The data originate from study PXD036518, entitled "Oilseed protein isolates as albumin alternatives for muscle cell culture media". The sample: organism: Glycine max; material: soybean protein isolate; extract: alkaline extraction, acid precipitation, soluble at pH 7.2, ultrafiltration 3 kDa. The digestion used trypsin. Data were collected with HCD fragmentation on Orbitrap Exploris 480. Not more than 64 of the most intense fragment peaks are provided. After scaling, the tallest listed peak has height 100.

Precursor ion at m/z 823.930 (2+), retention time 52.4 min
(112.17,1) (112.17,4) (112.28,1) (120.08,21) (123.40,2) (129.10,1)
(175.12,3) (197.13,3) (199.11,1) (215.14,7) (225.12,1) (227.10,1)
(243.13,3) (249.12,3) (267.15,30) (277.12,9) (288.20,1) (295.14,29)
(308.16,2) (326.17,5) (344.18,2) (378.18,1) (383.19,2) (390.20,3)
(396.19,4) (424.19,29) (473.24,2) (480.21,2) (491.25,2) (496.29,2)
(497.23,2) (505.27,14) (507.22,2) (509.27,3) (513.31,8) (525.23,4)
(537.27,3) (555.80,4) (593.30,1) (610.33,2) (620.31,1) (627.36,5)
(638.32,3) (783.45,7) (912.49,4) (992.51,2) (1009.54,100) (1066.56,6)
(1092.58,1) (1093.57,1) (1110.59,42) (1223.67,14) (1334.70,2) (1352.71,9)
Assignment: FFEITPEK(+27.99)NPQLR, 0.90
Mods: formylation on K8 | Formula: C76H115N19O22 | Calculated mass: 1645.8464 Da | Share of listed intensity explained: 91% | Bonds covered: 10 of 12 | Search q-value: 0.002 | Precursor neutral mass: 1645.845 Da
Annotated peaks: imm. F at 120.08 | y1 at 175.12 | internal IT-H2O at 197.13 | internal TP at 199.11 | internal IT at 215.14 | internal EI-H2O at 225.12 | internal PE at 227.10 | internal EI at 243.13 | internal FE-CO at 249.12 | a2 at 267.15 | internal FE at 277.12 | y2 at 288.20 | b2 at 295.14 | internal PEK(+27.99) at 383.19 | internal FEI at 390.20 | a3 at 396.19 | b3 at 424.19 | internal FEIT at 491.25 | y4-NH3 at 496.29 | internal PEK(+27.99)N at 497.23 | y8++ at 505.27 | a4 at 509.27 | y4 at 513.31 | b4 at 537.27 | y9++ at 555.80 | y5-NH3 at 610.33 | b5-H2O at 620.31 | y5 at 627.36 | b5 at 638.32 | y6 at 783.45 | y7 at 912.49 | y8-NH3 at 992.51 | y8 at 1009.54 | y9-H2O at 1092.58 | y9-NH3 at 1093.57 | y9 at 1110.59 | y10 at 1223.67 | y11-H2O at 1334.70 | y11 at 1352.71